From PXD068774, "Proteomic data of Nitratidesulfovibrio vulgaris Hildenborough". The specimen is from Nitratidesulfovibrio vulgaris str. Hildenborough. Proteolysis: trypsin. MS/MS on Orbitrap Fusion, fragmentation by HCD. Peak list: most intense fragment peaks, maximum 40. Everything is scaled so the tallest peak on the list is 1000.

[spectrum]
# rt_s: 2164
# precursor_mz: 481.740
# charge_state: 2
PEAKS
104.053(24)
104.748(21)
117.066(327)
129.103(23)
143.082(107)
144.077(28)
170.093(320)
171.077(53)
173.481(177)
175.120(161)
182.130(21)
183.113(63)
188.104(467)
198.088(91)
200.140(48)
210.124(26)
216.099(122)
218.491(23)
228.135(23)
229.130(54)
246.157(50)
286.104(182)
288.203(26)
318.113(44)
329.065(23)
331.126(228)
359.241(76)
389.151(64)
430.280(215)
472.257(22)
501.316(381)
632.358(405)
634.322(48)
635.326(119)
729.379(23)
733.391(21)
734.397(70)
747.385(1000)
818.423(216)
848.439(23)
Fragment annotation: 175.12: y1 +R | 246.16: y2 +A | 359.24: y3 +L | 430.28: y4 +A | 501.32: y5 +A | 632.36: y6 +M | 747.39: y7 +D | 818.42: y8 +A | 216.10: b2 +[Carbamidomethyl]-SA | 331.13: b3 +D | 229.13: y2-NH3 | 729.38: y7-H2O | 198.09: b2-H2O | 117.07: a1 | 188.10: a2 | 143.08: AA internal | 318.11: ADM internal | 389.15: ADMA internal | 104.05: imm. M
Candidates:
1. [Carbamidomethyl]-SADMAALAR - 85%
Modified residues: carbamidomethylation on the N-terminus
Formula: C38H67N13O14S
Calculated mass: 961.4651 Da
Matched intensity: 75%
Cleavages seen: 8 of 8
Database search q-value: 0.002
Source protein: Peptidoglycan-associated lipoprotein (pal, Q726K3)
Location: 45-53